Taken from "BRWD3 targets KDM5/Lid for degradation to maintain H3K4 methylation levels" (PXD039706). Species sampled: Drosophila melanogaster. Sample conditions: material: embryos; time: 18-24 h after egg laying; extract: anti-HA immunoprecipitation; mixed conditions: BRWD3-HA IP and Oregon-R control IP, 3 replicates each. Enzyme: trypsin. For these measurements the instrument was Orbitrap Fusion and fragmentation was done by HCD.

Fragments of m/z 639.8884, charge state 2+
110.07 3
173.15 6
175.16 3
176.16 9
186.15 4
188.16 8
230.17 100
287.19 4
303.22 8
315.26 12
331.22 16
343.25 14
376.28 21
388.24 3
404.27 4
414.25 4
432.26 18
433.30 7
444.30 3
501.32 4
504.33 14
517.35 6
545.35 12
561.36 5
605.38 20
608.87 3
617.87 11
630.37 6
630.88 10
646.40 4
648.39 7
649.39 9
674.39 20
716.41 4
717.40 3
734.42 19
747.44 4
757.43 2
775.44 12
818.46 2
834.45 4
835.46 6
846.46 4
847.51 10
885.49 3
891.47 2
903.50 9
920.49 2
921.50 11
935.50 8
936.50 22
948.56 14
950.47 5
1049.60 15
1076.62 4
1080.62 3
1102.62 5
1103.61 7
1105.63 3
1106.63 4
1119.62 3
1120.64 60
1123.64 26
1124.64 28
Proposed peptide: [TMT6plex]-TTIETQK[TMT6plex]
ID confidence: secure
Mods: a TMT 6/10/11-plex tag on the N-terminus and a TMT 6/10/11-plex tag on K7; Chemical formula: C50[13C]8H101N11[15N]2O18; Calculated mass: 1277.7597 Da; Error: +2.0 ppm; Cleavages seen: 6 of 6; Protein: Muscle-specific protein 300 kDa (Msp300, M9MRD1); Residues: 1539-1545; Taxon: Drosophila melanogaster; Precursor neutral mass: 1277.762 Da
Fragment matches:
m/z 230.17: intact tag
m/z 303.22: a1
m/z 331.22: b1
m/z 376.28: y1
m/z 404.27: a2
m/z 414.25: b2-18
m/z 432.26: b2
m/z 504.33: y2
m/z 517.35: a3
m/z 545.35: b3
m/z 605.38: y3
m/z 630.88: precursor-18^2+
m/z 646.40: a4
m/z 674.39: b4
m/z 716.41: y4-18
m/z 717.40: y4-17
m/z 734.42: y4
m/z 747.44: a5
m/z 757.43: b5-18
m/z 775.44: b5
m/z 847.51: y5
m/z 885.49: b6-18
m/z 903.50: b6
m/z 948.56: y6